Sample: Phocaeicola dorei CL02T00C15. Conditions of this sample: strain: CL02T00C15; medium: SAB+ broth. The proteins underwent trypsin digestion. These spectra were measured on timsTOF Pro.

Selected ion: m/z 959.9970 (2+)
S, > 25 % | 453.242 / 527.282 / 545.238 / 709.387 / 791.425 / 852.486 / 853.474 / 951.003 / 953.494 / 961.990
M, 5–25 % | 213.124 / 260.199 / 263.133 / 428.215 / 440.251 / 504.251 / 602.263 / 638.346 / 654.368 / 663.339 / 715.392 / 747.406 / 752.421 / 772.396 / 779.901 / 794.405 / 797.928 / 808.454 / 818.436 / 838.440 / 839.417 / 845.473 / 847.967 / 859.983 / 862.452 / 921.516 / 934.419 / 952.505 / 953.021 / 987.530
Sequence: DGMLQGPSVELYQQILK - probable, 90%
Modifications: none
Error: -3.9 ppm
Intensity explained: 12%
Bonds covered: 4 of 16
From protein: 1-(5-phosphoribosyl)-5-[(5-phosphoribosylamino)methylideneamino] imidazole-4-carboxamide isomerase (hisA, A0A5C6KTE9)
Taxon: Phocaeicola dorei
Order not shown by the fragments: D1-M3, L4-Q5, P7-I15, L16-K17
Matched peaks:
545.238: b5
951.003: precursor-H2O++
808.454: y14++
602.263: b6
260.199: y2